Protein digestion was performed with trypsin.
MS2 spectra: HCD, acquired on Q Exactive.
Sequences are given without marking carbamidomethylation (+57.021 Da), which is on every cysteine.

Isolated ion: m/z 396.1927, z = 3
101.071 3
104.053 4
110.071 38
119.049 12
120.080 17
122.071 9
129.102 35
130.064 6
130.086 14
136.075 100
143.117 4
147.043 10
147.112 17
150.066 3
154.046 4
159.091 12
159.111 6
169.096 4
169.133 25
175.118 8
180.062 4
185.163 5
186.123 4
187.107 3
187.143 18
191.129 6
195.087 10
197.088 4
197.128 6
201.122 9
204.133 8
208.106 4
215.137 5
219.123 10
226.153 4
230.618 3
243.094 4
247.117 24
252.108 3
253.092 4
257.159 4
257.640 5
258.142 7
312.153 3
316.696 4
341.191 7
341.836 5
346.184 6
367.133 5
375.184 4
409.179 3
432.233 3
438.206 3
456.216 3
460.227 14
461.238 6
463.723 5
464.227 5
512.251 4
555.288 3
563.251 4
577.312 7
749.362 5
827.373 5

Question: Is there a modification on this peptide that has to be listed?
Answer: None to report.

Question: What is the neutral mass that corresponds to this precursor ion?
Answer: Applying (m/z − 1.00728) × 3 yields 1185.556 Da.

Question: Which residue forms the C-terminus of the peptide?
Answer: Lysine (K)

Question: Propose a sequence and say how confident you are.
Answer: YPVDNHWQK
Match probability: 98%

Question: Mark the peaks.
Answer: 101.07 [immonium Q] | 110.07 [immonium H] | 129.10 [y1-H2O+] | 130.09 [y1-NH3+] | 136.08 [immonium Y] | 147.11 [y1+] | 159.09 [immonium W] | 257.16 [y2-H2O+] | 258.14 [y2-NH3+] | 312.15 [PVD internal] | 341.84 [y8+++] | 367.13 [DNH internal] | 463.72 [y7++] | 464.23 [y7++ isotope] | 512.25 [y8++] | 827.37 [y6+]